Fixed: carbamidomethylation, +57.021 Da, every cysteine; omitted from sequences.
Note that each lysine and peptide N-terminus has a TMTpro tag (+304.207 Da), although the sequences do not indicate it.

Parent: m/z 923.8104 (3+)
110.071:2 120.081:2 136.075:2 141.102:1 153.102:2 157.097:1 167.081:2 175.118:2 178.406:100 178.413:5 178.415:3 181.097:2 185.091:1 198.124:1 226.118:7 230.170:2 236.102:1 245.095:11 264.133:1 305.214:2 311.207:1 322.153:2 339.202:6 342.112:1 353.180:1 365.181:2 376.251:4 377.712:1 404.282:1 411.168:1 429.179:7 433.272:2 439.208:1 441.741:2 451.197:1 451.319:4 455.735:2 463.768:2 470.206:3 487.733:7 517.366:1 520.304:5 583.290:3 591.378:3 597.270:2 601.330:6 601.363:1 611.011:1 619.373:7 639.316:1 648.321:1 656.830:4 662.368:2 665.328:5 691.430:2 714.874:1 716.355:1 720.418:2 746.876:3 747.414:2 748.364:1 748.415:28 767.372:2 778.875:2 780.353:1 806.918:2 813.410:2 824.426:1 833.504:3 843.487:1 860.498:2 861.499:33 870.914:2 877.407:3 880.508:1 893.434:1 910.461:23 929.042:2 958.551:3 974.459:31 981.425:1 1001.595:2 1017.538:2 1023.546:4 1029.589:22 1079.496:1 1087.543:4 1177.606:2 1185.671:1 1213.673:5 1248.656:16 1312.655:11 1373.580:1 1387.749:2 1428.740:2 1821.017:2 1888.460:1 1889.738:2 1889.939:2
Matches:
- AGSVELPAPSPM[Oxidation]PQLPPDTLEM[Oxidation]R (0.99)
Modified residues: oxidation on M12 and oxidation on M22 | Theoretical neutral mass: 2768.4049 Da | Bond coverage: 18 of 22 | Protein match: Ribonuclease P protein subunit p25-like protein (RPP25L, Q8N5L8) | Protein's organism: Homo sapiens
Annotation:
y1	175.118
cleaved tag	305.214
y2	322.153
int(PQL)	339.202
int(PAPS)	353.180
b1	376.251
int(PSPM[Oxidation])	429.179
b2	433.272
y7(2+)	439.208
y3	451.197
y8-64(2+)	455.735
int(PM[Oxidation]PQ)	470.206
y8(2+)	487.733
b3	520.304
int(PM[Oxidation]PQL)	583.290
a4	591.378
int(PAPSPM[Oxidation])	597.270
y5-64	601.330
b4-18	601.363
b4	619.373
y11-17(2+)	648.321
y11(2+)	656.830
y5	665.328
y6-64	716.355
a5	720.418
y13-64(2+)	746.876
b5	748.415
y13(2+)	778.875
y6	780.353
y7-64	813.410
a6	833.504
b6-18	843.487
b6	861.499
y15(2+)	870.914
y7	877.407
y8-64	910.461
b7	958.551
y8	974.459
a8	1001.595
y9-64	1023.546
b8	1029.589
y9	1087.543
a10	1185.671
b10	1213.673
y11-64	1248.656
y11	1312.655

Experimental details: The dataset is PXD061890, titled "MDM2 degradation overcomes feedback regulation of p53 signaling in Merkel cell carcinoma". Sample origin: Homo sapiens. The proteins underwent trypsin digestion. Mass spectrometer Orbitrap Fusion Lumos, fragmentation HCD.